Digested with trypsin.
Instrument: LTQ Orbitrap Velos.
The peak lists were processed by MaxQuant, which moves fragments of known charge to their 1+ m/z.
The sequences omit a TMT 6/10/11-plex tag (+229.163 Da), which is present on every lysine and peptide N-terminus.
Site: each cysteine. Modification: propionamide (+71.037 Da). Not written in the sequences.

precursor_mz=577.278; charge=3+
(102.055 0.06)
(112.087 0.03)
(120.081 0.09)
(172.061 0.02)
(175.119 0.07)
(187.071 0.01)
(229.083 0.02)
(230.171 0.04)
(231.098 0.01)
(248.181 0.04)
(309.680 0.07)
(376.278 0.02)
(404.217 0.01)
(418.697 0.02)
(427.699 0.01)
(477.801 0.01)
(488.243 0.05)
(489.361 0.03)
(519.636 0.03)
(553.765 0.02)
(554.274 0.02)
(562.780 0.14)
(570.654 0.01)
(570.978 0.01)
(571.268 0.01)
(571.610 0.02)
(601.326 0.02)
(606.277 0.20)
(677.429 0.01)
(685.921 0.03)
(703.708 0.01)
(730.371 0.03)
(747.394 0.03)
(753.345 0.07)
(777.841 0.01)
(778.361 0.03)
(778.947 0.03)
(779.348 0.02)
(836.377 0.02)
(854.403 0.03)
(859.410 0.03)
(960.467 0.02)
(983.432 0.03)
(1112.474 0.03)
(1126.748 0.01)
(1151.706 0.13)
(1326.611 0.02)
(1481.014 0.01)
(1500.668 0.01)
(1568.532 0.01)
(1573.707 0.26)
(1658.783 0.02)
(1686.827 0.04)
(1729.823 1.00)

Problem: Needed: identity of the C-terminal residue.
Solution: Arginine, symbol R.

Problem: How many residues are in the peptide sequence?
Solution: The peptide is 11 residues long.

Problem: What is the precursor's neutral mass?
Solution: Neutral mass: 1728.812 Da; formula: (m/z − 1.00728) × 3.

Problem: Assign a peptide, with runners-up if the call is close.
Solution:
- CSDFTEEICRR (99%)

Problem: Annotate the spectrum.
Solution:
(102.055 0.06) [imm. E]
(112.087 0.03) [imm. R-17]
(120.081 0.09) [imm. F]
(172.061 0.02) [?]
(175.119 0.07) [y(1)]
(187.071 0.01) [?]
(229.083 0.02) [?]
(230.171 0.04) [tag ion]
(231.098 0.01) [?]
(248.181 0.04) [?]
(309.680 0.07) [y(4)^2+]
(376.278 0.02) [?]
(404.217 0.01) [b(1)]
(418.697 0.02) [?]
(427.699 0.01) [?]
(477.801 0.01) [?]
(488.243 0.05) [y(3)-17]
(489.361 0.03) [?]
(519.636 0.03) [?]
(553.765 0.02) [?]
(554.274 0.02) [?]
(562.780 0.14) [y(8)^2+]
(570.654 0.01) [?]
(570.978 0.01) [?]
(571.268 0.01) [?]
(571.610 0.02) [precursor-17^3+]
(601.326 0.02) [y(4)-17]
(606.277 0.20) [b(3)]
(677.429 0.01) [?]
(685.921 0.03) [?]
(703.708 0.01) [?]
(730.371 0.03) [y(5)-17]
(747.394 0.03) [y(5)]
(753.345 0.07) [b(4)]
(777.841 0.01) [?]
(778.361 0.03) [b(10)^2+]
(778.947 0.03) [?]
(779.348 0.02) [?]
(836.377 0.02) [b(5)-18]
(854.403 0.03) [?]
(859.410 0.03) [y(6)-17]
(960.467 0.02) [y(7)-17]
(983.432 0.03) [b(6)]
(1112.474 0.03) [b(7)]
(1126.748 0.01) [?]
(1151.706 0.13) [?]
(1326.611 0.02) [y(10)]
(1481.014 0.01) [?]
(1500.668 0.01) [?]
(1568.532 0.01) [?]
(1573.707 0.26) [?]
(1658.783 0.02) [?]
(1686.827 0.04) [?]
(1729.823 1.00) [precursor]

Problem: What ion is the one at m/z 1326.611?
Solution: What appears at m/z 1326.611 is y(10), namely the last 10 residues (SDFTEEICRR), charge 1+.

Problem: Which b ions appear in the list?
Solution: b1, b3, b4, b6, b7 and b10.

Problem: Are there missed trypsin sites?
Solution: 1 left uncut: after R10.

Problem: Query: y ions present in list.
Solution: y1, y4, y5, y8 and y10.